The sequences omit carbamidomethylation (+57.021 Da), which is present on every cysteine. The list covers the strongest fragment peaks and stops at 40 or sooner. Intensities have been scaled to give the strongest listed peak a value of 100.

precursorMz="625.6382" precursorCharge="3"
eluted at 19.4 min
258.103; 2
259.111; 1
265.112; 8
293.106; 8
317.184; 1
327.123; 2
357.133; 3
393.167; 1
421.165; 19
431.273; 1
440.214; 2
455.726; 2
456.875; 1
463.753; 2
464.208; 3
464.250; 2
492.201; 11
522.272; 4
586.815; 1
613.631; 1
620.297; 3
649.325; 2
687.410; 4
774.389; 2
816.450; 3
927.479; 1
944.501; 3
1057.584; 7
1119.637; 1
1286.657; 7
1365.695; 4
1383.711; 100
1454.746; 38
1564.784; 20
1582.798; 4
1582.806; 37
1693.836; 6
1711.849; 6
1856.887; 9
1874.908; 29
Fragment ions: {"a2": 265.112, "b2": 293.106, "a3": 393.167, "b3": 421.165, "y8-H2O++": 463.753, "a4": 464.208, "y8-NH3++": 464.250, "b4": 492.201, "y10++": 586.815, "y6": 687.410, "y7": 816.450, "y8-NH3": 927.479, "y8": 944.501, "y9": 1057.584, "y11": 1286.657, "y12-H2O": 1365.695, "y12": 1383.711, "y13": 1454.746, "y14-H2O": 1564.784, "y14": 1582.806, "y15-H2O": 1693.836, "y15": 1711.849, "p": 1874.908}
Top hit: YEQAPNDIQEKEIAAR, probability 98%
PTMs: none
Chemical formula: C80H127N23O29
Theoretical neutral mass: 1873.9170 Da
Matched intensity: 88%
Cleavages seen: 10 of 15
Neutral mass: 1873.893 Da
Order not fixed by the main ion series: K11-R16

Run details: Peptides were generated by digestion with trypsin.